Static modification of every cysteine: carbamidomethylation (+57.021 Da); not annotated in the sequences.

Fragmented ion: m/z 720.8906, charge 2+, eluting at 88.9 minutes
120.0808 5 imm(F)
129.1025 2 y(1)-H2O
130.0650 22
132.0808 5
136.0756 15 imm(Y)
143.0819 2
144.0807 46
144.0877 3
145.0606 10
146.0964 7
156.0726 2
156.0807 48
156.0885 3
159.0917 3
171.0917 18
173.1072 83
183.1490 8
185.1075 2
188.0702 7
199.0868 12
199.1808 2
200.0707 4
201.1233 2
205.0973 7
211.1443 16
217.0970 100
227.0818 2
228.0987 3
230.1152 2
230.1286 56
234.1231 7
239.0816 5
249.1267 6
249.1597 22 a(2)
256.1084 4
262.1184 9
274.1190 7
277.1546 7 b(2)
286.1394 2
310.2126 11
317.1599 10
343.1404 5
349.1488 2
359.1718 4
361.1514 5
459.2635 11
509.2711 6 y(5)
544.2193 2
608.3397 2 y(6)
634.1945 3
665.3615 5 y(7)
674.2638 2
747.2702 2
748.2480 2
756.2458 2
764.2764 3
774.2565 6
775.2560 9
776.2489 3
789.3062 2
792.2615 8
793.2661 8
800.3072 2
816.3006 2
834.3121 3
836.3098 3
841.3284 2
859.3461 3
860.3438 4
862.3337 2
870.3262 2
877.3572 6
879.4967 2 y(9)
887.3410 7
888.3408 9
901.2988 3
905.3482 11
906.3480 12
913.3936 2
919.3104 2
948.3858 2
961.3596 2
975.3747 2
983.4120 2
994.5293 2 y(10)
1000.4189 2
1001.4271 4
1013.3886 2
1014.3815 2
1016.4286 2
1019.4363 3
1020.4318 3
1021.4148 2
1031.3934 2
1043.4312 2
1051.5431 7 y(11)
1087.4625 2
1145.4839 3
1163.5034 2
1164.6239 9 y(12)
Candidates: {"YILGDTLGVGTFGK": 0.70, "other": 0.30}
Neutral mass: 1439.767 Da

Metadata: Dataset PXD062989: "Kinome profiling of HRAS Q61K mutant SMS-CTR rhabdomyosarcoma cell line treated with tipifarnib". Taxon: Homo sapiens. Recorded for this sample: strain: SMS-CTR; material: rhabdomyosarcoma cell line; genotype: HRAS Q61K mutant; extract: multiplexed kinase inhibitor bead enrichment. The protein sample was treated with trypsin for digestion. Spectra from Q Exactive HF, fragmentation method HCD.